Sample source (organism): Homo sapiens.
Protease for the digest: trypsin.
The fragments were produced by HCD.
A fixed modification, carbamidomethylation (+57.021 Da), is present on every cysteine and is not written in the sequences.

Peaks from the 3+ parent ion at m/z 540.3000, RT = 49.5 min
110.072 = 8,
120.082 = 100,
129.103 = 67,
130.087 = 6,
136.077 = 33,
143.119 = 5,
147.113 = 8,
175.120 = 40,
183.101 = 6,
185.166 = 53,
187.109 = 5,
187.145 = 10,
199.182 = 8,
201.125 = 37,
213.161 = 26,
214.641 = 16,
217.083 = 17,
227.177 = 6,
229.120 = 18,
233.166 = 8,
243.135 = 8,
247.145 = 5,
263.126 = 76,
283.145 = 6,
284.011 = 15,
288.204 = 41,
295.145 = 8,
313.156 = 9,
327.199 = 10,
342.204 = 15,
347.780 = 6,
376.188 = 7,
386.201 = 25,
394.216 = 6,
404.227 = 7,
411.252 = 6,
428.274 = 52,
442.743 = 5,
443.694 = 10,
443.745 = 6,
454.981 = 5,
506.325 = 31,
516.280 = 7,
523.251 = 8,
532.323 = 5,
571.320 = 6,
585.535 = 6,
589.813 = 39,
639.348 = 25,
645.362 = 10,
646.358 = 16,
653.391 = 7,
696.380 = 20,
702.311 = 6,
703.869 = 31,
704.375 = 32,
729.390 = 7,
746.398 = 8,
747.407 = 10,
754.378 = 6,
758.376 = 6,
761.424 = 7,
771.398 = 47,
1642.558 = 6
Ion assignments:
ion	m/z
y1 +R	175.120
y3 +PR	428.274
y3++	214.641
y6 +PMD	771.398
y6++	386.201
y7++ +I	442.743
y8++ +F	516.280
y9++ +F	589.813
y10++ +V	639.348
y11++ +E	703.869
b2 +VL	213.161
b3 +E	342.204
y3-NH3	411.252
y6-NH3	754.378
a2	185.166
int(EV-CO)	201.125
int(EV)	229.120
int(LE)	243.135
int(VF)	247.145
int(FF)	295.145
int(EVF)	376.188
int(VFF)	394.216
immonium F	120.082
y11++ isotope	704.375
ID: VLEVFFIPMDPRR
Posterior probability: 0.99
Modifications: none
Formula: C76H119N19O18S
Monoisotopic mass: 1617.8701 Da
Explained intensity: 53%
Backbone bonds with an ion: 8 of 12
From protein: Ubiquitin carboxyl-terminal hydrolase 11 (USP11, P51784)
Protein's organism: Homo sapiens
Observed mass: 1617.878 Da
Residues the ladder does not order: V1-L2, P8-D10, P11-R12